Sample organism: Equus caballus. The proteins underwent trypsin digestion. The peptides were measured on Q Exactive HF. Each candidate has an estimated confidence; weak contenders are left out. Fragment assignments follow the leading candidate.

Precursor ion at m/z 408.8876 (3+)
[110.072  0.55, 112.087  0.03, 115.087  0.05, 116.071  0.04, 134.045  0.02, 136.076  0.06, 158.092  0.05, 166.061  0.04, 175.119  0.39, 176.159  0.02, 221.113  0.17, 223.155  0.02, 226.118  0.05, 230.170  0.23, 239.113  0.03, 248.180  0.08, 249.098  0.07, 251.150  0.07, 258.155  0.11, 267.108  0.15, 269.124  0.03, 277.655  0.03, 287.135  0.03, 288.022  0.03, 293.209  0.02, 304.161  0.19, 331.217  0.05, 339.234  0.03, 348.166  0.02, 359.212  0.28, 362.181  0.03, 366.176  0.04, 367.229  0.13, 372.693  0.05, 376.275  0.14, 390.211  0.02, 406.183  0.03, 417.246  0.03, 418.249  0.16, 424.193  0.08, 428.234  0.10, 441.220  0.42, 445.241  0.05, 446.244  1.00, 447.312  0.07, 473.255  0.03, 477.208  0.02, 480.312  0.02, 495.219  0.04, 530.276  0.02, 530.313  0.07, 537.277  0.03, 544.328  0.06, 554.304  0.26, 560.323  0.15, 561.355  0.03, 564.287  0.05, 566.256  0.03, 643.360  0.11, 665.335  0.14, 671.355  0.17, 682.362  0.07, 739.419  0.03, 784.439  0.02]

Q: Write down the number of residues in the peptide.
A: The peptide has 8 residues.

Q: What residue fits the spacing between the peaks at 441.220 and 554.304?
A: A difference of 113.084 is observed; it matches leucine or isoleucine (L/I), residue mass 113.084.

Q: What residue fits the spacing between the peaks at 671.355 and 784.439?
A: Subtraction gives 113.084, which matches the residue mass of leucine or isoleucine (L/I) (113.084).

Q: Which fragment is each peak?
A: {"175.12": "y(1)", "304.16": "y(2)", "441.22": "y(3)", "221.11": "y(3) 2+", "554.30": "y(4)", "277.66": "y(4) 2+", "682.36": "y(5)", "390.21": "y(6) 2+", "359.21": "b(1)", "446.24": "b(2)", "671.36": "b(4)", "784.44": "b(5)", "158.09": "y(1)-NH3", "287.14": "y(2)-NH3", "424.19": "y(3)-NH3", "537.28": "y(4)-NH3", "665.34": "y(5)-NH3", "428.23": "b(2)-H2O", "331.22": "a(1)", "418.25": "a(2)", "643.36": "a(4)", "223.16": "internal LH-CO", "226.12": "internal PQ", "239.11": "internal HE-CO", "249.10": "internal HE-H2O", "251.15": "internal LH", "267.11": "internal HE", "110.07": "imm. H", "112.09": "imm. R-NH3", "230.17": "whole tag"}

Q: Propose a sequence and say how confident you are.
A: (+229.16)-ESPQLHER
Conf.: secure

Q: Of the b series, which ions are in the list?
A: b1, b2, b4 and b5.

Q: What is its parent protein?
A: Junctophilin (JPH2, F6YGX0), residues 432 to 439.